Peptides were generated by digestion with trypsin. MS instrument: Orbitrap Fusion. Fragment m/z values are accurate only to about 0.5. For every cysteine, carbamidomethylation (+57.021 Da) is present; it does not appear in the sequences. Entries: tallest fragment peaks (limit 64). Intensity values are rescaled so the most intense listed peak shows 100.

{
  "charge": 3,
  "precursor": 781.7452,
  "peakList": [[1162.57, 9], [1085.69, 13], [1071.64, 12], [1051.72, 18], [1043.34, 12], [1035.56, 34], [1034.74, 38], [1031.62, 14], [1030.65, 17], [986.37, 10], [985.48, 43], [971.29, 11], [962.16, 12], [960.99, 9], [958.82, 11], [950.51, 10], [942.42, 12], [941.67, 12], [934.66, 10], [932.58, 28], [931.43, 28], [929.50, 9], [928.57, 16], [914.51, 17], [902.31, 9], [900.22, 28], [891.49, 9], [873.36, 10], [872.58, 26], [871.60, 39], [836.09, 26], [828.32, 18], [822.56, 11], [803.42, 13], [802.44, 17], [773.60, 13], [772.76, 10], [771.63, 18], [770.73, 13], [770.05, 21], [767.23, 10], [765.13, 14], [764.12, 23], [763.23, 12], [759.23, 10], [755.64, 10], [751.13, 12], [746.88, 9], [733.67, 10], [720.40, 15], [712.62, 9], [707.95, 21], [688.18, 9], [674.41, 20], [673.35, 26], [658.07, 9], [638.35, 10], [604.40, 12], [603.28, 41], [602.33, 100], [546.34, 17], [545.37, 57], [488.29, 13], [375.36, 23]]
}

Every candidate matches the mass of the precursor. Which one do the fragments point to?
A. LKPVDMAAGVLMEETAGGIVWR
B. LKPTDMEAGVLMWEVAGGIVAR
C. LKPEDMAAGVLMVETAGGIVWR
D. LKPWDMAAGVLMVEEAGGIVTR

LKPWDMAAGVLMVEEAGGIVTR (D). b and y ions matched in the spectrum: 4 for A, 4 for B, 2 for C and 17 for D.

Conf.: 0.99
Annotation:
  375.36 y3
  488.29 y4
  545.37 y5
  546.34 y5 isotope
  602.33 y6
  603.28 y6 isotope
  673.35 y7
  802.44 y8
  836.09 b15 2+
  871.60 b16 2+
  900.22 b17 2+
  914.51 y9-NH3
  928.57 b18 2+
  931.43 y9
  985.48 b19 2+
  1030.65 y10
  1031.62 y10 isotope
  1034.74 b20 2+
  1051.72 y20 2+